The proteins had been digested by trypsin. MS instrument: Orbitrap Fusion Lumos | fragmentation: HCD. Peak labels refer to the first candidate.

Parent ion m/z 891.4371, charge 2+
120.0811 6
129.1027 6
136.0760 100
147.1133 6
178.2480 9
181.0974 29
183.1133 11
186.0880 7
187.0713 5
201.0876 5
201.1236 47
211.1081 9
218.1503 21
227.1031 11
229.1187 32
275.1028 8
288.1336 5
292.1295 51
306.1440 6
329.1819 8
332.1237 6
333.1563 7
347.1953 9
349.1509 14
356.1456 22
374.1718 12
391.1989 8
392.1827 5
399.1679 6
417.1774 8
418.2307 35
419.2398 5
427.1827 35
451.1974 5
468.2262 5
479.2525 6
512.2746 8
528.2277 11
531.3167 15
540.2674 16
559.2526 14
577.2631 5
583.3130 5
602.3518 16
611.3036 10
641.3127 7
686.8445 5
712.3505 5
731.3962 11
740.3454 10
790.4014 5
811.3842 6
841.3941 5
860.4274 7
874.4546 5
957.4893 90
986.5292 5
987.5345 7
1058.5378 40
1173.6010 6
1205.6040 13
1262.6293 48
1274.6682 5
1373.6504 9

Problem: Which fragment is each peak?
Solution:
120.0811  imm. F
129.1027  y1-18
136.0760  imm. Y
147.1133  y1
186.0880  int(QG)
201.0876  int(EA)
201.1236  a2
211.1081  b2-18
218.1503  y2
227.1031  int(PE)
229.1187  b2
288.1336  int(GFT-18)
292.1295  int(YQ)
306.1440  int(GFT)
329.1819  y3-18
333.1563  int(QGF)
347.1953  y3
349.1509  int(YQG)
356.1456  int(PEE)
374.1718  b3-18
391.1989  int(VYQ)
392.1827  b3
418.2307  y4
427.1827  int(PEEA)
479.2525  y9(2+)
531.3167  y5
540.2674  int(PEEAI)
559.2526  b5-18
577.2631  b5
602.3518  y6
611.3036  int(PEEAIA)
686.8445  y13-18(2+)
731.3962  y7
957.4893  y9
1058.5378  y10
1205.6040  y11
1262.6293  y12
1373.6504  y13-17

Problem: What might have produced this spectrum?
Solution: EVYQGFTPEEAIAEAK - secure

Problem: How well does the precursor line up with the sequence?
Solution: Calculation gives m/z 891.4332, hence an error of +4.3 ppm.